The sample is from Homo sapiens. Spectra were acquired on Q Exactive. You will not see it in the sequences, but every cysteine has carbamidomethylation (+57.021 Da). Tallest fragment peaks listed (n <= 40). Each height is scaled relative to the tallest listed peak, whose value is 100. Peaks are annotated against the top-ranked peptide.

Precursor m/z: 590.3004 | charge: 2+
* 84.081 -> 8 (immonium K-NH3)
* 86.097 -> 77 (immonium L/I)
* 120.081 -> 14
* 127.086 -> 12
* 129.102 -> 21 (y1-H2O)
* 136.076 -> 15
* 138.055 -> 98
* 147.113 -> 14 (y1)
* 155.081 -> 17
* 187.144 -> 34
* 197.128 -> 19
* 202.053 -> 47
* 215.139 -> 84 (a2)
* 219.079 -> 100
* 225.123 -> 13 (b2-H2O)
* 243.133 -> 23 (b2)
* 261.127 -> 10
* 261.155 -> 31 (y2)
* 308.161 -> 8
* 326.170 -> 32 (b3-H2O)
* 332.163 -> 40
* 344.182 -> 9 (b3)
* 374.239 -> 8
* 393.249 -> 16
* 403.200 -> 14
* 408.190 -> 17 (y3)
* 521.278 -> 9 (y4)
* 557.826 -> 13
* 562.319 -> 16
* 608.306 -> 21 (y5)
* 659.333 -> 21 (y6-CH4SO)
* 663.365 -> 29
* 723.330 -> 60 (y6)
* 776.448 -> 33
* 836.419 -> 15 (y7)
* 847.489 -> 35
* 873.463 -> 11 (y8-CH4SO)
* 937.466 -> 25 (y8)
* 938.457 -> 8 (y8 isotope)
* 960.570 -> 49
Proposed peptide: ELTIDSIM[Oxidation]NK - very high, 99%
Theoretical neutral mass: 1178.5853 Da | Explained intensity: 44% | Cleavages seen: 8 of 9 | Source protein: Dual specificity protein kinase TTK (TTK, P33981) | Residues: 10-19 | Protein's organism: Homo sapiens | Precursor neutral mass: 1178.586 Da | Order not shown by the fragments: E1-L2